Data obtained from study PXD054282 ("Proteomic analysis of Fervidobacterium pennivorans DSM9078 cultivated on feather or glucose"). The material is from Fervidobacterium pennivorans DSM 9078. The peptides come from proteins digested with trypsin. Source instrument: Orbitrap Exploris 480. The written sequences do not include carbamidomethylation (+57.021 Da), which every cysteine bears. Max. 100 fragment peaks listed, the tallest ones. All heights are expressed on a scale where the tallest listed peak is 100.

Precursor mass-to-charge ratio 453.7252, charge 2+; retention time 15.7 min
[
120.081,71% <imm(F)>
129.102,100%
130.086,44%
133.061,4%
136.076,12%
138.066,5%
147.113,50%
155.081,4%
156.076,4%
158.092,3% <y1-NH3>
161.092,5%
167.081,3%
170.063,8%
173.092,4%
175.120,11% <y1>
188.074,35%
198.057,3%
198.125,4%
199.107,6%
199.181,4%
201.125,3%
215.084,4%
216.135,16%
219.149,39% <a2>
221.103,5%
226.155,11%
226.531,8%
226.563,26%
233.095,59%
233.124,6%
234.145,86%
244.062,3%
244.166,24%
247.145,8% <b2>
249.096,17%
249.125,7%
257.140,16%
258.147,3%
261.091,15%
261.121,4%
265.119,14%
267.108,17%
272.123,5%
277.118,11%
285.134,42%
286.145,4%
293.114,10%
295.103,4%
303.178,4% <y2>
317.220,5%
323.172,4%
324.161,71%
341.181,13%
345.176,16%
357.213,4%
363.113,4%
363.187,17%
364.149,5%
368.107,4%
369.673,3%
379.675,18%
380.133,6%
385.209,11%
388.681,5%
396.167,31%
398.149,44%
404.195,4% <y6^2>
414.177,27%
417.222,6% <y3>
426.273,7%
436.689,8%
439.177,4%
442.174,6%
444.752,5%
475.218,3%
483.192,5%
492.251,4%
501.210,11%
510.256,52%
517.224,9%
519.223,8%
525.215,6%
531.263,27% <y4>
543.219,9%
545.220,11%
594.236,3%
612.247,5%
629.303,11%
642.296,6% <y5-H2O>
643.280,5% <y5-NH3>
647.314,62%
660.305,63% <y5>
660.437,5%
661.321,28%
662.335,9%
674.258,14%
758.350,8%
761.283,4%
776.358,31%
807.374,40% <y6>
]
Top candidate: VFENNQR, 0.99
Chemical formula: C38H59N13O13; Calculated monoisotopic mass: 905.4355 Da; Bonds covered: 6 of 6; Protein match: Acetyltransferase, ribosomal protein N-acetylase (Ferpe_1611, H9UDS7); Position in protein: 126-132; Organism: Fervidobacterium pennivorans; Residues whose order the peaks leave open: none
Probably mixed in: MEHFESK/2 at m/z 454.20, with y1 147.113, y2 234.145, b2 261.091, y3 363.187, b3 398.149, y4 510.256, b4 545.220, y5 647.314, b5 674.258, y6 776.358